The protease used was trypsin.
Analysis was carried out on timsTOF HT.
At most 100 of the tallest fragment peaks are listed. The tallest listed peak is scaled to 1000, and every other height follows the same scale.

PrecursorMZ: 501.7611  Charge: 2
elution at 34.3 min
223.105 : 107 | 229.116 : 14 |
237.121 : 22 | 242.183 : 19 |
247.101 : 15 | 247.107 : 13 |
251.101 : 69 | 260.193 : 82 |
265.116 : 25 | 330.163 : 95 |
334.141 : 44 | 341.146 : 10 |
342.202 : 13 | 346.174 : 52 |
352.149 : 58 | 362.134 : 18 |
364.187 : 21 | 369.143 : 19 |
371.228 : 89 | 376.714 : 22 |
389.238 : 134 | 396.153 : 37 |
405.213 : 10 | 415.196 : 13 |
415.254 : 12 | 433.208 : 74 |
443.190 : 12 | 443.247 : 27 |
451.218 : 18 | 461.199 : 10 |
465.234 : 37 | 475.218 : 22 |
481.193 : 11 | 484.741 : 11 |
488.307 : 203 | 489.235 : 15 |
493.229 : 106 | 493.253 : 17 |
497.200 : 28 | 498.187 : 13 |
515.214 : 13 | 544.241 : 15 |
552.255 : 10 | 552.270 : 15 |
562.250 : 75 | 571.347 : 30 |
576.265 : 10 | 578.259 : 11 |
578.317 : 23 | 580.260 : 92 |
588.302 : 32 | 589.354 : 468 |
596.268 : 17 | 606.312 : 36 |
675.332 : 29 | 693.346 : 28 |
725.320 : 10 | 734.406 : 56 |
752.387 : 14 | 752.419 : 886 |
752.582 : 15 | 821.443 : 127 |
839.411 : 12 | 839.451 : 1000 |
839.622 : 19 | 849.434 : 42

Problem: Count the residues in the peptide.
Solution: 8 amino acid residues.

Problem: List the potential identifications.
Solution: YSYTVELK (99%)

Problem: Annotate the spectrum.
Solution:
mz,ion
223.105,a2
229.116,internal VE
237.121,internal YT-CO
247.107,internal YT-H2O
251.101,b2
260.193,y2
265.116,internal YT
330.163,internal TVE
334.141,internal SYT-H2O
342.202,internal VEL
346.174,internal YTV-H2O
352.149,internal SYT
364.187,internal YTV
371.228,y3-H2O
376.714,y6 2+
389.238,y3
396.153,b3-H2O
443.247,internal TVEL
451.218,internal SYTV
488.307,y4
493.229,internal YTVE
493.253,prec-NH3 2+
497.200,b4-H2O
515.214,b4
571.347,y5-H2O
589.354,y5
596.268,b5-H2O
725.320,b6-H2O
734.406,y6-H2O
752.419,y6
821.443,y7-H2O
839.451,y7